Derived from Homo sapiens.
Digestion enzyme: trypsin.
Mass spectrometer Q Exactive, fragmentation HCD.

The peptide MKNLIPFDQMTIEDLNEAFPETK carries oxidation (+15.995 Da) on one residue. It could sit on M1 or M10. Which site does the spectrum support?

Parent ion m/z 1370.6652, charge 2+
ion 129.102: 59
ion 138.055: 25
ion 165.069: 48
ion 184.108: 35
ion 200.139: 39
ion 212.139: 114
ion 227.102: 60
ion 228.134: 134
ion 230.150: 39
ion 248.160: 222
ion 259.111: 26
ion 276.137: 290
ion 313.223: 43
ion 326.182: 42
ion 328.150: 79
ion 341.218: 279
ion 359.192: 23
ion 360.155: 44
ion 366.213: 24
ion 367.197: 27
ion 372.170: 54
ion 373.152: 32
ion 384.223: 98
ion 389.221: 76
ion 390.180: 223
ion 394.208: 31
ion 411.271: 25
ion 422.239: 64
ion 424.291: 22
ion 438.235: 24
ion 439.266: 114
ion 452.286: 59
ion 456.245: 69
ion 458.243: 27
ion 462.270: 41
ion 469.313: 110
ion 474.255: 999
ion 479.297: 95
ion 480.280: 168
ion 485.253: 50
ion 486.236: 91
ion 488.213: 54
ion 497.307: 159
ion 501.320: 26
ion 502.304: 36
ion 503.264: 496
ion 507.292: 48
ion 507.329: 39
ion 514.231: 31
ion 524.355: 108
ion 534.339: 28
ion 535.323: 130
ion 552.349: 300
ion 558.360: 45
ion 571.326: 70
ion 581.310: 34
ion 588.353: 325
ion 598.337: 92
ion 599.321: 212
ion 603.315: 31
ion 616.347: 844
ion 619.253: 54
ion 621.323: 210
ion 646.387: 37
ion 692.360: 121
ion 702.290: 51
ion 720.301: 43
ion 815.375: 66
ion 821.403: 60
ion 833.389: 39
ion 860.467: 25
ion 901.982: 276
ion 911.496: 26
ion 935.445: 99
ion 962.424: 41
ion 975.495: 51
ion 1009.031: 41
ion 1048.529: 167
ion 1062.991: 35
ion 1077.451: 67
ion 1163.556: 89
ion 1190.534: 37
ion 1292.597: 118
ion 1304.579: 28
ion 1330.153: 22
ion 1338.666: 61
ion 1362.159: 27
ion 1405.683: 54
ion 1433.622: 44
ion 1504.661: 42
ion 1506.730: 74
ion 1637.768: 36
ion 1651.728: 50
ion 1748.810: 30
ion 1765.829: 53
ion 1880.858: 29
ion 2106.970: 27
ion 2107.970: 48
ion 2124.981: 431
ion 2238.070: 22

The modification resides on M1; written in full, M(ox)KNLIPFDQMTIEDLNEAFPETK. The signal assigned to b4 at 503.264, b5 at 616.347 and y18 at 2124.981 is compatible with M1 and not with M10.

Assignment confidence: 99%
Ions assigned: 248.160 -> y2 | 474.255 -> y4 | 621.323 -> y5 | 692.360 -> y6 | 821.403 -> y7 | 935.445 -> y8 | 1048.529 -> y9 | 1163.556 -> y10 | 1292.597 -> y11 | 1405.683 -> y12 | 1506.730 -> y13 | 1637.768 -> y14 | 1765.829 -> y15 | 1880.858 -> y16 | 2124.981 -> y18 | 1062.991 -> y18 2+ | 2238.070 -> y19 | 276.137 -> b2 | 390.180 -> b3 | 503.264 -> b4 | 616.347 -> b5 | 860.467 -> b7 | 975.495 -> b8 | 129.102 -> y1-H2O | 230.150 -> y2-H2O | 359.192 -> y3-H2O | 456.245 -> y4-H2O | 603.315 -> y5-H2O | 1748.810 -> y15-NH3 | 2106.970 -> y18-H2O | 212.139 -> b2-CH4SO | 259.111 -> b2-NH3 | 326.182 -> b3-CH4SO | 372.170 -> b3-H2O | 373.152 -> b3-NH3 | 439.266 -> b4-CH4SO | 485.253 -> b4-H2O | 486.236 -> b4-NH3 | 552.349 -> b5-CH4SO | 598.337 -> b5-H2O | 599.321 -> b5-NH3 | 911.496 -> b8-CH4SO | 588.353 -> a5 | 1338.666 -> precursor-CH4SO 2+ | 1362.159 -> precursor-NH3 2+ | 200.139 -> int NL-CO | 227.102 -> int PE | 228.134 -> int NL | 328.150 -> int PET | 341.218 -> int NLI | 360.155 -> int PFD | 469.313 -> int KNLI | 488.213 -> int PFDQ | 619.253 -> int PFDQM | 720.301 -> int PFDQMT | 2107.970 -> y18-H2O 13C